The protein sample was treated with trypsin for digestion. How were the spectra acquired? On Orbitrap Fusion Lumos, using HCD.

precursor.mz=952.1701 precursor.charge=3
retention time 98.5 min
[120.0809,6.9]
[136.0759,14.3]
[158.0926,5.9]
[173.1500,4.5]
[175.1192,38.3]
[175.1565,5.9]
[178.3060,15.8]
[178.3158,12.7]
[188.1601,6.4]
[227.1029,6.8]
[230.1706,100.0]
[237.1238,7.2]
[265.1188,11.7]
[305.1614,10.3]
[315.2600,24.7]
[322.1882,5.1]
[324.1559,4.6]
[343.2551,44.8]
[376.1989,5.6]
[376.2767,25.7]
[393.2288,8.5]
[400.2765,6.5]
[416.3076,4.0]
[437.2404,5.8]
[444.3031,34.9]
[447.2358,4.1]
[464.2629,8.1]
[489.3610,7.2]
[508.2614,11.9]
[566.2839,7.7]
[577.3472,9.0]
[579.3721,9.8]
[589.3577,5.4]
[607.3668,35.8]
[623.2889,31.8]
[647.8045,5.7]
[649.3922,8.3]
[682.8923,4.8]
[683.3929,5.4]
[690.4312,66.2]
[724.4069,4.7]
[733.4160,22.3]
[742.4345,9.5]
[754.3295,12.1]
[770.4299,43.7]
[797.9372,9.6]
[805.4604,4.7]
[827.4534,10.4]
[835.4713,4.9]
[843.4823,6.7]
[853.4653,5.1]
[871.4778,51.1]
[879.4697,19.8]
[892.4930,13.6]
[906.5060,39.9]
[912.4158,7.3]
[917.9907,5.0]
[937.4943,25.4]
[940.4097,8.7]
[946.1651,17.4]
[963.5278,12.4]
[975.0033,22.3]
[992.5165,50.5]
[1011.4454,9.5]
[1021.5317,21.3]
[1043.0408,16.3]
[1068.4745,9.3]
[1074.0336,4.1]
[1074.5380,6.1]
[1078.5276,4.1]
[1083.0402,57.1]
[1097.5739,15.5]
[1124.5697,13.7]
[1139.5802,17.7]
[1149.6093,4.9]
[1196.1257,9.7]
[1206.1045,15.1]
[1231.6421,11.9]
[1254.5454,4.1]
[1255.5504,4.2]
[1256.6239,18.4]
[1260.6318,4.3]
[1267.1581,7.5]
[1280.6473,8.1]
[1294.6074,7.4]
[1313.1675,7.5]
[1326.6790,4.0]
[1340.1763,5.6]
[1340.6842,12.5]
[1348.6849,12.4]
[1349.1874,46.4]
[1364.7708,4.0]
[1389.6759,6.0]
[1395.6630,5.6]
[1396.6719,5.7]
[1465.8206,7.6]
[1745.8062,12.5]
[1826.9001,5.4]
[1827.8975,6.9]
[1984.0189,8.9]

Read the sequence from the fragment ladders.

Precursor neutral mass is 2853.488 Da (m/z 952.1701, charge state 3+).

Here is the y series, read from the C-terminus and starting from water plus a proton (19.018):
y1 175.1192: +156.1014 = R
y2 322.1882: +147.0690 = F
y3 393.2288: +71.0406 = A
y4 464.2629: +71.0341 = A
y5 577.3472: +113.0843 = L/I
y6 690.4312: +113.0840 = L/I
y7 805.4604: +115.0292 = D
y8 906.5060: +101.0456 = T
y9 1021.5317: +115.0257 = D
y? 1984.0189: +962.4872 = an unassigned stretch
Gap between the last y ion and the whole peptide (MH+): 870.48 = an unassigned stretch

Here is the b series, read from the N-terminus and starting from a proton (1.007):
b1 343.2551: +342.2478 = L/I with the terminal +229.16
b2 444.3031: +101.0480 = T
b3 607.3668: +163.0637 = Y
b4 770.4299: +163.0631 = Y
b5 871.4778: +101.0479 = T

These singly charged ions give only part of the sequence: (tmt)-LTYYT(962.4872 Da)DTDLLAAFR. Mass does not tell L from I, so L stands for either.

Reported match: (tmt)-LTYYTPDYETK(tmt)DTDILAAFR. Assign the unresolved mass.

- PDYETK(tmt): calculated 962.491, observed 962.4872
Calculated mass 2853.484 Da; observed 2853.488 Da.

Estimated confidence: firm, 99%
Labelled peaks: tag ion = 230.1706 | y6 = 690.4312 | b14++ = 1083.0402 | b5 = 871.4778 | y15++ = 992.5165 | b1 = 343.2551 | b4 = 770.4299 | y8 = 906.5060 | y1 = 175.1192 | b3 = 607.3668 | b2 = 444.3031 | a1 = 315.2600 | b12++ = 975.0033 | y9 = 1021.5317 | y19++ = 1256.6239 | b15++ = 1139.5802 | prec-H2O+++ = 946.1651 | y16++ = 1043.0408 | y18++ = 1206.1045 | immonium Y = 136.0759 | y17++ = 1124.5697 | b19++ = 1340.6842 | b17++ = 1231.6421 | internal TY = 265.1188 | y2-NH3 = 305.1614 | a3 = 579.3721 | b16++ = 1196.1257 | a4 = 742.4345 | y5 = 577.3472 | y15 = 1984.0189 | y3 = 393.2288 | y4 = 464.2629 | b18++ = 1267.1581 | internal TY-CO = 237.1238 | immonium F = 120.0809 | a5 = 843.4823 | b14-H2O++ isotope = 1074.5380 | y1-NH3 = 158.0926 | y3-NH3 = 376.1989 | b3-H2O = 589.3577 | b5-H2O = 853.4653 | y2 = 322.1882 | y7 = 805.4604 | b14-H2O++ = 1074.0336 | y4-NH3 = 447.2358 | a2 = 416.3076
Further peaks fit a co-eluting peptide: (tmt)-YDDMWAGWC(cam)IK(tmt), 2+, precursor 951.97. Ions: y1 = 376.2767 | y2 = 489.3610 | b2 = 508.2614 | b3 = 623.2889 | y3 = 649.3922 | b4 = 754.3295 | y4 = 835.4713 | y5 = 892.4930 | b5 = 940.4097 | y6 = 963.5278 | b6 = 1011.4454 | b7 = 1068.4745 | y7 = 1149.6093 | b8 = 1254.5454 | y8 = 1280.6473